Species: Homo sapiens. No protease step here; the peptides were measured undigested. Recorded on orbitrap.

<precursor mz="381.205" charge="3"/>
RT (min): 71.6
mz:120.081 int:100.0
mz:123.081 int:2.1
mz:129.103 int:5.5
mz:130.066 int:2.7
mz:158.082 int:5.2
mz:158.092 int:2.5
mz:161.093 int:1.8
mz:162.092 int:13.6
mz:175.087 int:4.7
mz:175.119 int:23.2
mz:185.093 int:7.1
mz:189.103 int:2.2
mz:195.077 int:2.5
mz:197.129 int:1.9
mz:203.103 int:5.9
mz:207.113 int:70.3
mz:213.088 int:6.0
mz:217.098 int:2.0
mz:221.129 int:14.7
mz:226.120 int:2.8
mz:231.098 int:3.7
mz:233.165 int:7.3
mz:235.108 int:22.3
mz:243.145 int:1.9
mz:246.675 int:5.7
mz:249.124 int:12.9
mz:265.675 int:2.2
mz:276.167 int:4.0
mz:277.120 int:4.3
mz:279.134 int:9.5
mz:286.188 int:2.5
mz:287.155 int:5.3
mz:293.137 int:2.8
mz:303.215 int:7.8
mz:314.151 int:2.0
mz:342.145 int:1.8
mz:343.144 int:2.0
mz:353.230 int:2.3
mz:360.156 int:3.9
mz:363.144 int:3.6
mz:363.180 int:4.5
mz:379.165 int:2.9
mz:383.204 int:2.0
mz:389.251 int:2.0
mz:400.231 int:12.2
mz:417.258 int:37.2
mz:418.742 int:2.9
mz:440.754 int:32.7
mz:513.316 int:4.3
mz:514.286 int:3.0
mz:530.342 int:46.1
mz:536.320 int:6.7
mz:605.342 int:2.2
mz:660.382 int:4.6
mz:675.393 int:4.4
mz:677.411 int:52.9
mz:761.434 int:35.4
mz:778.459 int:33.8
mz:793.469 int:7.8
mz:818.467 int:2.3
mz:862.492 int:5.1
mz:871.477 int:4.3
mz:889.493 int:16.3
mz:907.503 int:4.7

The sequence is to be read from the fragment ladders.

The precursor ion (m/z 381.205, charge 3+) has a neutral mass of 1140.593 Da.

Beginning at water plus a proton (19.018), read the y ions from the C-terminus:
y1 175.119: +156.101 = R
y2 303.215: +128.096 = K
y3 417.258: +114.043 = N
y4 530.342: +113.084 = L/I
y5 677.411: +147.069 = F
y6 778.459: +101.048 = T
y7 907.503: +129.044 = E
Last y -> MH+ (whole peptide): 234.10 = possibly A + Y, or F + S, or H + P (order not shown)

What the steps support is {234.10}ETFLNKR; they leave the rest open. L stands for leucine or isoleucine, which have the same mass.

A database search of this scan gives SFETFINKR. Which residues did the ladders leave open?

- SF: calculated 234.100, observed 234.10
Whole peptide: calculated 1140.593 Da, measured 1140.593.

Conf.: 99%
Assignments:
- 120.081: imm F
- 158.092: y1-NH3+
- 175.119: y1+
- 203.103: int(ET-CO)
- 207.113: a2+
- 213.088: int(ET-H2O)
- 217.098: b2-H2O+
- 221.129: int(TF-CO)
- 231.098: int(ET)
- 235.108: b2+
- 243.145: int(NK)
- 249.124: int(TF)
- 265.675: y4++
- 277.120: int(FE)
- 286.188: y2-NH3+
- 303.215: y2+
- 400.231: y3-NH3+
- 417.258: y3+
- 513.316: y4-NH3+
- 530.342: y4+
- 660.382: y5-NH3+
- 677.411: y5+
- 761.434: y6-NH3+
- 778.459: y6+
- 889.493: y7-H2O+
- 907.503: y7+